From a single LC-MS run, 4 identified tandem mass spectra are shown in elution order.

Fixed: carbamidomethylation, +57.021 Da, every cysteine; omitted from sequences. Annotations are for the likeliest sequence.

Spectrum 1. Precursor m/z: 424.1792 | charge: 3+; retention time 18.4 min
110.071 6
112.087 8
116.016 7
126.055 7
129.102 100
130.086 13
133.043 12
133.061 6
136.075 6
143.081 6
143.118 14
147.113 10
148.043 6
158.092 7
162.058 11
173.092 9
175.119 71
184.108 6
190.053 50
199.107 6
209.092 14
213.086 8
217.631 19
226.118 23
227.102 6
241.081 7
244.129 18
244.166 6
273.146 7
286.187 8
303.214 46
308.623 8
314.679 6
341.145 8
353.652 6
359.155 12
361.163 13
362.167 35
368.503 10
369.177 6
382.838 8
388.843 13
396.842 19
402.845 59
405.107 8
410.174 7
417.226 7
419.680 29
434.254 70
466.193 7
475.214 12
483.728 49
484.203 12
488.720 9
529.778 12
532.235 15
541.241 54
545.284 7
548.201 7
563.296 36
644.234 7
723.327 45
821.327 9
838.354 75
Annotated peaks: 112.087 (imm. R-NH3); 133.043 (imm. C(cam)); 158.092 (y1-NH3); 162.058 (a1); 175.119 (y1); 190.053 (b1); 217.631 (y3++); 241.081 (b2-CH4SO); 244.129 (int. DK); 273.146 (y4-H2O++); 286.187 (y2-NH3); 303.214 (y2); 353.652 (y5-NH3++); 359.155 (int. DKD); 361.163 (y8+++); 362.167 (y5++); 369.177 (b3-CH4SO); 402.845 (precursor-CH4SO+++); 405.107 (int. DCE); 417.226 (y3-NH3); 419.680 (y6++); 434.254 (y3); 475.214 (y7-NH3++); 483.728 (y7++); 484.203 (b4-CH4SO); 532.235 (y8-H2O++); 541.241 (y8++); 545.284 (y4-H2O); 548.201 (b4); 563.296 (y4); 644.234 (b5-CH4SO); 723.327 (y5); 821.327 (y6-NH3); 838.354 (y6)
Proposed sequence: [+42.0106]-M[+15.9949]DKDCEMKR
Match probability: 0.99
Modified residues: acetylation on the N-terminus and oxidation on M1 | Formula: C48H83N15O19S3 | Error: +0.5 ppm | Observed mass: 1269.516 Da

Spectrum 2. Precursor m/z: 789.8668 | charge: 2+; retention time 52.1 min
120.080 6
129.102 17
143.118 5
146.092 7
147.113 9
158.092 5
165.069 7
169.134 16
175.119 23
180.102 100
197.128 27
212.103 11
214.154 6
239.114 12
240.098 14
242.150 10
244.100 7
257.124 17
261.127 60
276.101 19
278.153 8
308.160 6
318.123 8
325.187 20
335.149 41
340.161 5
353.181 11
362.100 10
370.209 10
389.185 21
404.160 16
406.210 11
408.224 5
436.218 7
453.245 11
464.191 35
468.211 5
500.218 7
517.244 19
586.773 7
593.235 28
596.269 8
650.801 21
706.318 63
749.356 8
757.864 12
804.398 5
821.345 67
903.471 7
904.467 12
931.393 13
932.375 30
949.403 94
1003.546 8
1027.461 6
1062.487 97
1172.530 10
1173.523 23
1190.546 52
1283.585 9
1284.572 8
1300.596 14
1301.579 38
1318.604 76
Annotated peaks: 158.092 (y1-NH3); 175.119 (y1); 197.128 (b2-CH4SO); 214.154 (int. QL-CO); 242.150 (int. QL); 257.124 (int. QQ); 261.127 (b2); 276.101 (int. M[+15.9949]Q); 318.123 (y2-NH3); 325.187 (b3-CH4SO); 335.149 (y2); 370.209 (int. QQL); 389.185 (b3); 404.160 (int. M[+15.9949]QQ); 453.245 (b4-CH4SO); 464.191 (y3); 500.218 (b4-NH3); 517.244 (b4); 586.773 (y9-H2O++); 593.235 (y4); 650.801 (y10-H2O++); 706.318 (y5); 757.864 (precursor-CH4SO++); 821.345 (y6); 931.393 (y7-H2O); 932.375 (y7-NH3); 949.403 (y7); 1062.487 (y8); 1172.530 (y9-H2O); 1173.523 (y9-NH3); 1190.546 (y9); 1300.596 (y10-H2O); 1301.579 (y10-NH3); 1318.604 (y10)
Proposed sequence: LM[+15.9949]QQLQDLEECR
Match probability: 0.99
Modified residues: oxidation on M2 | Formula: C63H107N19O24S2 | Error: +0.8 ppm | Observed mass: 1577.719 Da

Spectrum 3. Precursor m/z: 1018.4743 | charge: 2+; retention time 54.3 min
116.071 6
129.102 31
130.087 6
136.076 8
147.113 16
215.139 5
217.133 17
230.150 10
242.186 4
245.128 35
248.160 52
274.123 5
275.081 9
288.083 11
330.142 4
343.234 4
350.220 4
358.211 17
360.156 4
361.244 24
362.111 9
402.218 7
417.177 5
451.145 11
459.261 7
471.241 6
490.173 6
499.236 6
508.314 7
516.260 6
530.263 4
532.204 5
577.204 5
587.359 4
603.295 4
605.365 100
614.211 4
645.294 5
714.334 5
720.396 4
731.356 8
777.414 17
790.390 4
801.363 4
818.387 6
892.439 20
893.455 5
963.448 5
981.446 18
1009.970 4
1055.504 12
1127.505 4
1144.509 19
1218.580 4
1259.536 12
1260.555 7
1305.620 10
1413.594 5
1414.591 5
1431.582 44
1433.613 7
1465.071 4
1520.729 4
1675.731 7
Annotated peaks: 129.102 (y1-H2O); 130.087 (y1-NH3); 136.076 (imm. Y); 147.113 (y1); 215.139 (int. IT); 217.133 (int. PF-CO); 230.150 (y2-H2O); 242.186 (b2); 245.128 (int. PF); 248.160 (y2); 274.123 (int. LC); 275.081 (int. CN); 288.083 (int. N[+0.9840]GD); 330.142 (int. NSQ); 343.234 (y3-H2O); 358.211 (int. PFI); 360.156 (int. DPF); 361.244 (y3); 362.111 (int. CNS); 402.218 (b3); 417.177 (int. GDPF); 451.145 (int. YN[+0.9840]GD); 459.261 (int. PFIT); 490.173 (int. CNSQ); 499.236 (b4-NH3); 508.314 (y4); 516.260 (b4); 587.359 (y5-H2O); 603.295 (b5); 605.365 (y5); 720.396 (y6); 731.356 (b6); 777.414 (y7); 790.390 (a7); 801.363 (b7-NH3); 818.387 (b7); 892.439 (y8); 981.446 (b8); 1009.970 (precursor-NH3++); 1055.504 (y9); 1144.509 (b9); 1218.580 (y10); 1259.536 (b10); 1431.582 (b12)
Proposed sequence: KLCNSQSYYN[+0.9840]GDPFITK
Match probability: 0.99
Modified residues: deamidation on N10 | Formula: C90H134N22O30S | Error: -0.8 ppm | Observed mass: 2034.934 Da

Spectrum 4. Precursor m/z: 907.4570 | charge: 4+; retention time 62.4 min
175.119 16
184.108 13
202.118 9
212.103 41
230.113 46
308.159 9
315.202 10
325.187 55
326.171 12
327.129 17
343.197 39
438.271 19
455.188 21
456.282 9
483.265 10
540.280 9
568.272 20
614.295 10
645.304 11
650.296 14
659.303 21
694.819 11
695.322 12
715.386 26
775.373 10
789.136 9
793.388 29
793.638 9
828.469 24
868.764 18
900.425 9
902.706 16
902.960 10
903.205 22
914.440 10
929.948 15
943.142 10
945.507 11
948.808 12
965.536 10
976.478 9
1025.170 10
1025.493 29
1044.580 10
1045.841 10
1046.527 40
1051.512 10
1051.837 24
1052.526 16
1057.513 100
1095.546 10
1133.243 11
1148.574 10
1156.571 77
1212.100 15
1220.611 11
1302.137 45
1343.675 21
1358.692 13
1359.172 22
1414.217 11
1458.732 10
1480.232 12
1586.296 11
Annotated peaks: 175.119 (y1); 202.118 (a2); 212.103 (b2-H2O); 230.113 (b2); 315.202 (a3); 325.187 (b3-H2O); 326.171 (b3-NH3); 327.129 (int. PND); 343.197 (b3); 438.271 (b4-H2O); 455.188 (int. PNDQ); 456.282 (b4); 483.265 (y8++); 568.272 (y14+++); 715.386 (y6); 828.469 (y7); 902.706 (precursor-H2O++++); 902.960 (precursor-NH3++++); 903.205 (precursor-NH3++++ isotope); 929.948 (y15++); 948.808 (y23+++); 965.536 (y8); 1025.170 (y25+++); 1051.512 (y17++); 1057.513 (y26+++); 1156.571 (y19++); 1212.100 (y20-NH3++); 1220.611 (y20++); 1302.137 (y21++); 1343.675 (y11); 1358.692 (y22++); 1414.217 (y23-NH3++); 1458.732 (y12); 1480.232 (y24++)
Proposed sequence: QTLLPNDQLYQPLKDREDDQYSHLQGNQLR at M+1
Match probability: 0.90
Modified residues: none | Formula: C156H245N47O53 | Observed mass: 3625.799 Da (M+1 peak)

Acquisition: The biological material was derived from Homo sapiens. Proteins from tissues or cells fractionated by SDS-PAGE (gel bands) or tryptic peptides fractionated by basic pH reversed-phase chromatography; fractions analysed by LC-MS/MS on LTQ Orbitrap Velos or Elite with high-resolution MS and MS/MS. Proteins were digested with trypsin. Fragmentation by HCD.